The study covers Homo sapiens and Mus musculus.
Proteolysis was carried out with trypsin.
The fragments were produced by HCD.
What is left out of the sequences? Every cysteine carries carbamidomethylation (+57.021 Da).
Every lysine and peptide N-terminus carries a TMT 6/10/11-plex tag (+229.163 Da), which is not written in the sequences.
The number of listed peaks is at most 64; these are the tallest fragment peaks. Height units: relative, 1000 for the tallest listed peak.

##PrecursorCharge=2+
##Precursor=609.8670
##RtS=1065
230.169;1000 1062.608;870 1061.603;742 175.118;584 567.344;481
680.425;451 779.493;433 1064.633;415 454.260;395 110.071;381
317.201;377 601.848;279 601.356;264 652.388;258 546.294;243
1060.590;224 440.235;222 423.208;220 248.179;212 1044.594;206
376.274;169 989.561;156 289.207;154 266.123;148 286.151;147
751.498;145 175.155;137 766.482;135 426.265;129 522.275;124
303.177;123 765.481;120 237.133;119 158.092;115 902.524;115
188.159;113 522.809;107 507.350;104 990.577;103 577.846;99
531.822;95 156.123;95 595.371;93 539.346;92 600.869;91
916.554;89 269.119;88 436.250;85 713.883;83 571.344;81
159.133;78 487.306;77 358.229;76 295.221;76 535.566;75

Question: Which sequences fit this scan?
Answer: SHLIVHQR, probability 0.90

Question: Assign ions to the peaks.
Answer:
Imm-H 110.07
y1-NH3 158.09
y1 175.12
tag ion 230.17
internal VH 237.13
internal HQ 266.12
y2-NH3 286.15
a1 289.21
y2 303.18
b1 317.20
y3-NH3 423.21
a2 426.27
b2-H2O 436.25
y3 440.24
b2 454.26
y4-NH3 522.28
b7(2+) 522.81
a3 539.35
b3 567.34
precursor-NH3(2+) 601.36
y5 652.39
b4 680.43
a5 751.50
b5 779.49
y7 902.52
b6 916.55